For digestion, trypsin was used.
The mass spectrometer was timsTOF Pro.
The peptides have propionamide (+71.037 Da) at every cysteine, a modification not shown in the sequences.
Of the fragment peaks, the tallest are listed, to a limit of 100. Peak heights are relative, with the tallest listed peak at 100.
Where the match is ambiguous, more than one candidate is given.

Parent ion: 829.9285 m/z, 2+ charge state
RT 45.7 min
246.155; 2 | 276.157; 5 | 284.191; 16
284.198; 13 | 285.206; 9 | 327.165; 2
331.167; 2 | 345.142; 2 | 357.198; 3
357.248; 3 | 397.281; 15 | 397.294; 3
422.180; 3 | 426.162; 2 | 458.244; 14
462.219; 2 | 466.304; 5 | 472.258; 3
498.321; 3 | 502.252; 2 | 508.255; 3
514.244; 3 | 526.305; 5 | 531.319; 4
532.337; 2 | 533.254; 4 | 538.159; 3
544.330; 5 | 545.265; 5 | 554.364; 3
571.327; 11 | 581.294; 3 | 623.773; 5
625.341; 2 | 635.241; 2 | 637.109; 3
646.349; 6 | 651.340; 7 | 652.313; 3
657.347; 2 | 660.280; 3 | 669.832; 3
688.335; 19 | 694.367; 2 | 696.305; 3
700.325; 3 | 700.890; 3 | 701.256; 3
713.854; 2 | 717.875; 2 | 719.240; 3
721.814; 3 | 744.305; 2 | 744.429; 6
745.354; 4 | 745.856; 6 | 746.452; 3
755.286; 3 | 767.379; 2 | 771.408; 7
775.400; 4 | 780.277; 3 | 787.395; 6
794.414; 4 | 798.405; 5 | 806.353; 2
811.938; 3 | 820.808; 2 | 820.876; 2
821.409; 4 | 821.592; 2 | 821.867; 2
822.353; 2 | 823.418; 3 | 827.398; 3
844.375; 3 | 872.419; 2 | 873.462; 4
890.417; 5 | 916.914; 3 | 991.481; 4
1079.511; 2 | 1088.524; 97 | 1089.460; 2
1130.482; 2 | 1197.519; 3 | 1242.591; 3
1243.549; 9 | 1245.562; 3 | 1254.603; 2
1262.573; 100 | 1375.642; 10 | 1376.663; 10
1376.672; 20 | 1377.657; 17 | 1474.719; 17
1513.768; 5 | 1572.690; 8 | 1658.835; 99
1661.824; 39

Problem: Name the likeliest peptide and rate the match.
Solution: AIVICPTDEDLKDR
Confidence in the match: secure

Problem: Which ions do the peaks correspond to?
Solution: {"284.198": "b(3)", "397.281": "b(4)", "531.319": "y(4)", "571.327": "b(5)", "646.349": "y(5)", "688.335": "y(11)++", "775.400": "y(6)", "794.414": "y(13)++", "821.409": "parent-NH3++", "872.419": "y(7)-H2O", "890.417": "y(7)", "991.481": "y(8)", "1088.524": "y(9)", "1245.562": "y(10)-NH3", "1262.573": "y(10)", "1375.642": "y(11)", "1474.719": "y(12)", "1658.835": "parent"}

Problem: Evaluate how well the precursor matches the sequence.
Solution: That is an error of +4.8 ppm, since the calculated m/z is 829.9245.

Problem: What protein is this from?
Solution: Heterogeneous nuclear ribonucleoprotein U-like protein 1 (HNRNPUL1, Q9BUJ2), residues 528 to 541.

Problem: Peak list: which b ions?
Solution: b3, b4 and b5.

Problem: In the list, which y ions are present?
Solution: y4, y5, y6, y7, y8, y9, y10, y11, y12 and y13.